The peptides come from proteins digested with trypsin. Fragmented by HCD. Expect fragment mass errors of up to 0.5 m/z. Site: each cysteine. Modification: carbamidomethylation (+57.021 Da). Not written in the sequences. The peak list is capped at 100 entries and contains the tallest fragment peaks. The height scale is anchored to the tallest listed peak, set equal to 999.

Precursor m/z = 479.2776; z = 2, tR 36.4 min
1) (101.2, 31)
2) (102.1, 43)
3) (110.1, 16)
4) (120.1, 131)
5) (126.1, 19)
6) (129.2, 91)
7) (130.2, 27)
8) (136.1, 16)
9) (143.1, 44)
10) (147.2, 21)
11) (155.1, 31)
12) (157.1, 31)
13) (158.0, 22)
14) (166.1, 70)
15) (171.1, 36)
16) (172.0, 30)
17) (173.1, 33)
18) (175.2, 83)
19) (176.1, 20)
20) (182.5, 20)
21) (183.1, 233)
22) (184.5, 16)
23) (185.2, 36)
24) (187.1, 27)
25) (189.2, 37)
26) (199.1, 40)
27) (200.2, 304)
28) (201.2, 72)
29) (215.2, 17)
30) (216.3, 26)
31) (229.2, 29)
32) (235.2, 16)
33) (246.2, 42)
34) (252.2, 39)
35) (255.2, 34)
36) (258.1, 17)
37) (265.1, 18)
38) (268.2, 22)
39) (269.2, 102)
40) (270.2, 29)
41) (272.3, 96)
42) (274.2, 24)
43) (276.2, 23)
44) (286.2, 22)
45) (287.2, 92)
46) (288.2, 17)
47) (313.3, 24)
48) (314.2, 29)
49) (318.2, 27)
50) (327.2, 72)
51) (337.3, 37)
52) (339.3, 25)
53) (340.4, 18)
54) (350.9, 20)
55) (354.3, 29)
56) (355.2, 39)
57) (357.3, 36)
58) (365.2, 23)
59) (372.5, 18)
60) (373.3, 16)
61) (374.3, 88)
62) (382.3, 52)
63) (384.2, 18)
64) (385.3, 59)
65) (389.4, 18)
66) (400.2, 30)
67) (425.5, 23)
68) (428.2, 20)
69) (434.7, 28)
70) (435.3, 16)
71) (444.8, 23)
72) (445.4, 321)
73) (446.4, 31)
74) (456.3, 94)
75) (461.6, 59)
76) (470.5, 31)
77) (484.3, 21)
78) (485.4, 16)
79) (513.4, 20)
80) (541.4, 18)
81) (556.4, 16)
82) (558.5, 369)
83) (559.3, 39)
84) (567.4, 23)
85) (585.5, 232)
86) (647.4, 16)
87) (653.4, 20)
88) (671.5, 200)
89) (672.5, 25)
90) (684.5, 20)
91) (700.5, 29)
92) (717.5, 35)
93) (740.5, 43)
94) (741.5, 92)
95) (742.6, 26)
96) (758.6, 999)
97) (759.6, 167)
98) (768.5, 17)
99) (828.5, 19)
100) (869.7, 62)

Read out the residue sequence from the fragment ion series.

The precursor's neutral mass is 956.541 Da, given m/z 479.2776 and charge 2+.

y series, C-terminal end first, starting from the mass of water plus a proton (19.018):
y1 175.2: +156.2 = R
y2 246.2: +71.0 = A
y3 374.3: +128.1 = K/Q
y4 445.4: +71.1 = A
y5 558.5: +113.1 = L/I
y6 671.5: +113.0 = L/I
y7 758.6: +87.1 = S
How far from the last y ion to MH+? 198.9 = a gap consistent with A + K/Q

b ions in order from the N-terminus, measured from a proton (1.007):
b2 200.2: +199.2 = a gap consistent with A + K/Q
b3 287.2: +87.0 = S
b4 400.2: +113.0 = L/I
b5 513.4: +113.2 = L/I

These steps get as far as [199.2 Da]SLLA(K/Q)AR, leaving the gaps open. L stands for leucine or isoleucine, which have the same mass.

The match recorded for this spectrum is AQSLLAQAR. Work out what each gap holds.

Gap 199.2 -> AQ (199.096)
Total: 956.540 Da calculated, 956.541 Da from the precursor.

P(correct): 0.99
Identified fragments: y1 175.2, b2-NH3 183.1, b2 200.2, y2-NH3 229.2, y2 246.2, b3-H2O 269.2, b3 287.2, y3-NH3 357.3, y3 374.3, b4-H2O 382.3, b4 400.2, y4 445.4, y4 iso1 446.4, b5 513.4, y5 558.5, y5 iso1 559.3, b6-NH3 567.4, y6 671.5, y6 iso1 672.5, y7-H2O 740.5, y7-NH3 741.5, y7-NH3 iso1 742.6, y7 758.6, y7 iso1 759.6